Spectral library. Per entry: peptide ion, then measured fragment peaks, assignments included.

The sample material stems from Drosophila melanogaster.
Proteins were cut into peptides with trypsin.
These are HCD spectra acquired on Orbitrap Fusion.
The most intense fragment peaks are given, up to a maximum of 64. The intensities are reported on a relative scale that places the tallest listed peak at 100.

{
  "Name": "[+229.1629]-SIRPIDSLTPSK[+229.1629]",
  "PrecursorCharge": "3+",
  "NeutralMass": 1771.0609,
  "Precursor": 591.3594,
  "masses": [560.360,456.279,230.170,809.479,808.476,376.275,569.360,463.307,807.975,661.408,861.524,280.683,248.180,542.841,577.019,911.551,607.362,420.286,542.338,499.794,585.691,606.860,894.524,1185.722,293.697,556.838,326.171,585.347,598.357,982.559,772.457,981.556,1213.718,384.768,430.286,1184.719,183.149,556.337,597.855,317.202,333.710,544.365,617.381,584.845,807.475,800.474,530.277,756.432,485.797,405.245,1084.674,1083.671,754.425,1195.704,717.398,576.685,1212.715,403.231,799.467,473.328,787.465,1169.684,998.583,586.387],
  "heights": [100,62,48,44,42,34,33,32,29,25,23,21,18,16,16,15,14,14,14,13,12,12,11,11,10,10,10,10,10,9,9,9,9,8,8,8,8,7,7,7,7,7,6,6,6,6,6,6,6,6,6,6,5,5,5,5,5,5,5,5,5,5,5,5],
  "ion": ["y3","b6^2+","whole tag","","","y1","b3-17","y2","","y4","y6","y3^2+","","","","b6","b9^2+ 13C","","","b7^2+","","b9^2+","b6-17","a9 13C","b3^2+","b8^2+ 13C","internal PID","","b9-18^2+ 13C","b7-17 13C","","b7-17","","","b2","a9","","b8^2+","b9-18^2+","b1","b4-17^2+","","","y9-18^2+","","","","","","","","","","","","","b9","","","","","","b7","b3"]
}
Probability correct: 99%

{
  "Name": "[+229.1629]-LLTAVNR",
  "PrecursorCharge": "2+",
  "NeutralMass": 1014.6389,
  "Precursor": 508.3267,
  "masses": [858.519,628.423,230.170,860.527,175.119,673.399,857.520,343.254,557.386,727.491,272.135,456.338,315.259,786.483,560.315,499.812,610.412,539.375,255.109,841.535,158.092,841.494,486.313,600.428,376.275,459.267,584.397,499.321,843.501,699.496,840.494,602.370,371.203,268.165,188.160,238.082,289.162,354.177,120.081,513.359,248.181,428.343,157.072,543.288,176.160,814.493,505.318,305.710,388.230,656.372,858.558,701.439,186.153,816.500,442.240,212.103,214.118,254.125,286.176,489.286,813.539,652.387,173.150,529.391],
  "heights": [100,93,77,77,58,46,43,42,42,33,29,27,25,24,22,19,16,14,12,12,11,10,10,9,9,9,8,8,7,7,6,6,6,6,6,6,6,6,6,5,5,5,4,4,4,4,4,4,4,4,4,3,3,3,3,3,3,3,3,3,3,3,3,3],
  "ion": ["","b4","whole tag","","y1","y6","","b1","b3","b5","y2-17","b2","a1","","y5","prec-17^2+","b4-18","b3-18","","b6","y1-17","","","a4","","y4","","prec-18^2+","","a5","","","y3-17","internal LTA-18","","","y2","","","","","a2","","y5-17","","","","","y3","y6-17","","","","","y4-17","","internal VN","","internal LTA","","a6","","","a3"]
}
Probability correct: 99%

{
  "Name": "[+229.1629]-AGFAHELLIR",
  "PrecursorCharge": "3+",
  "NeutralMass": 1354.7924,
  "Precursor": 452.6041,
  "masses": [505.296,576.333,643.412,477.301,514.370,358.228,175.119,548.338,421.720,357.199,271.176,401.286,780.471,243.133,230.170,199.180,301.207,227.175,120.081,625.402,288.202,390.739,267.108,215.139,356.217,158.092,384.259,343.202,156.113,239.113,407.723,851.508,273.212,478.263,362.181,209.103,330.233,380.192,493.276,249.098,372.728,343.253,497.344,575.330,181.108,335.205,192.076,713.393,504.312,338.206,338.145,504.293,416.859,366.249,653.397,685.398,532.343,376.275,221.103,225.123,177.102,571.365,442.322,136.075],
  "heights": [100,100,60,49,48,42,35,32,18,18,18,17,13,13,11,11,10,10,10,9,9,9,7,7,6,6,6,6,5,4,4,4,4,4,4,3,3,3,3,3,3,3,3,2,2,2,2,2,2,2,2,2,2,2,2,2,2,2,2,2,2,1,1,1],
  "ion": ["b3","b4","y5","a3","y4","b2","y1","a4","b6^2+","b5^2+","y2-17","y3","y6","internal EL","whole tag","internal LL-28","b1","internal LL","imm F","y5-18","y2","y6^2+","internal HE","internal EL-28","internal ELL","y1-17","y3-17","","","internal HE-28","","y7","a1","b7^2+","internal HEL-18","internal AH","a2","internal HEL","internal HELL","internal HE-18","","","y4-17","","internal AH-28","","","b5","","internal ELL-18","internal AHE","","","","","a5","","","","internal EL-18","","","",""]
}
Probability correct: 99%